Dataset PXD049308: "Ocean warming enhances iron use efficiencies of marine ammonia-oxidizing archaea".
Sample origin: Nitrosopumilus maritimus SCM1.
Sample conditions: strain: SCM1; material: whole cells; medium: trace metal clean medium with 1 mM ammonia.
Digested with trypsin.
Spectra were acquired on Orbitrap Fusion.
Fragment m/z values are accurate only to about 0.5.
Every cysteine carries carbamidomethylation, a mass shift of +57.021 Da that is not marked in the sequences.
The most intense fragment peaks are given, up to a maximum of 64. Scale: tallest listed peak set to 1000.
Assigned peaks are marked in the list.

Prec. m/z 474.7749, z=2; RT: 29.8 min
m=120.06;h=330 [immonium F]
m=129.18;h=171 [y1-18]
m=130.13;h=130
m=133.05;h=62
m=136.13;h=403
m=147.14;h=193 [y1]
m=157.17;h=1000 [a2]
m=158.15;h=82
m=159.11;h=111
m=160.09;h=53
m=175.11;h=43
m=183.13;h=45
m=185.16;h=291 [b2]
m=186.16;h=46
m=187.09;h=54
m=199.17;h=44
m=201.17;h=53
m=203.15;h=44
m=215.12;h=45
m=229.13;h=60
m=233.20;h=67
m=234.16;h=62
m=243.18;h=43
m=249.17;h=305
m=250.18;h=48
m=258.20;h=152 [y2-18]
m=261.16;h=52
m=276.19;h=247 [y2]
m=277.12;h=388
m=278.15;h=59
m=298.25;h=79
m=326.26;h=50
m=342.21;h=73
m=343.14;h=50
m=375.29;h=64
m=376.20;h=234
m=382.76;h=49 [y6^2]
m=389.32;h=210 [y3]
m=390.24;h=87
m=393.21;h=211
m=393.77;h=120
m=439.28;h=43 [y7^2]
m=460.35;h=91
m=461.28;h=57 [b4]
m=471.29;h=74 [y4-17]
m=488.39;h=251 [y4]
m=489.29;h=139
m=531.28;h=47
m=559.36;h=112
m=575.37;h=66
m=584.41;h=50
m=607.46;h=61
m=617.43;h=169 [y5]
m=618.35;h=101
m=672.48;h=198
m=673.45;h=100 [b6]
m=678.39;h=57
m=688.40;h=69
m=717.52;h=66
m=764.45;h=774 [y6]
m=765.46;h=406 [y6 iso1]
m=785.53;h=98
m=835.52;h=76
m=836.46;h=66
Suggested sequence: AIFEVLEK
Probability: 99%
Close rivals: none close
Mods: none
Chemical formula: C45H73N9O13
Precursor mass error: +2.6 ppm
Bond coverage: 7 of 7
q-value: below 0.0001
From protein: O-methyltransferase family 3 (Nmar_0755, A9A4G2)
Location: 4-11
Organism: Nitrosopumilus maritimus
Precursor neutral mass: 947.535 Da